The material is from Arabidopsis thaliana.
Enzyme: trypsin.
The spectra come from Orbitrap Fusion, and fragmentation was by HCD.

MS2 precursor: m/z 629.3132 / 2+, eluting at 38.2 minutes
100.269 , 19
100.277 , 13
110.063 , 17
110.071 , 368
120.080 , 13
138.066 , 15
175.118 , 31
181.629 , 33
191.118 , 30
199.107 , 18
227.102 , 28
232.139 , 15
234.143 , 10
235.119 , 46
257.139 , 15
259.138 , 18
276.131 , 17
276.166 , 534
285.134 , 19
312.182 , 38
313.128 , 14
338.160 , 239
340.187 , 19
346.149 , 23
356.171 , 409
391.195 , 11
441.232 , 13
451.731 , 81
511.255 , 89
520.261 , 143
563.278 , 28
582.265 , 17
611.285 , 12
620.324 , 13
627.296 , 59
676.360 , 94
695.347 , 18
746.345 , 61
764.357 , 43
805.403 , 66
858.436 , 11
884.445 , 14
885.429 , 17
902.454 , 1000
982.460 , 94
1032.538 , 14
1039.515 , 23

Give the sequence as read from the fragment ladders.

For the precursor at m/z 629.3132 in charge state 2+, the neutral mass is 1256.612 Da.

y ladder from the C-terminus, baseline water + proton = 19.018:
y1 175.118: +156.100 = R
y2 276.166: +101.048 = T
y3 391.195: +115.029 = D
y5 563.278: +172.083 = possibly A + T
y6 676.360: +113.082 = L/I
y7 805.403: +129.043 = E
y8 902.454: +97.051 = P
y9 1039.515: +137.061 = H
From the final y ion to the full peptide (MH+): 218.10 = possibly A + F

b series, N-terminal residue first, counted from a proton (1.007):
b 356.171: +355.164 = residues left unassigned
b 582.265: +226.094 = possibly E + P
b 695.347: +113.082 = L/I
b 982.460: +287.113 = possibly T + W
End of the b ladder to MH+ - H2O: 257.15 = possibly E + K, or R + T

These singly charged ions give only part of the sequence: <gap 218.10>HPEL<gap 172.083>DTR. Any L could be I.

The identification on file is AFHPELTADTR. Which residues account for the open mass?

218.10 = AF (calculated 218.106)
172.083 = TA (calculated 172.085)
The whole peptide comes to 1256.615 Da, against 1256.612 measured.

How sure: almost certain, 99%
Interpreted peaks: 110.071: imm H | 120.080: imm F | 175.118: y1 | 191.118: a2 | 199.107: int PE-CO | 227.102: int PE | 235.119: int HP | 257.139: int FH-CO | 259.138: y2-NH3 | 276.166: y2 | 285.134: int FH | 338.160: b3-H2O | 340.187: int PEL | 356.171: b3 | 391.195: y3 | 441.232: int PELT | 451.731: y8^2 | 511.255: y9-H2O^2 | 520.261: y9^2 | 563.278: y5 | 582.265: b5 | 627.296: int PELTAD | 676.360: y6 | 695.347: b6 | 805.403: y7 | 884.445: y8-H2O | 885.429: y8-NH3 | 902.454: y8 | 982.460: b9 | 1039.515: y9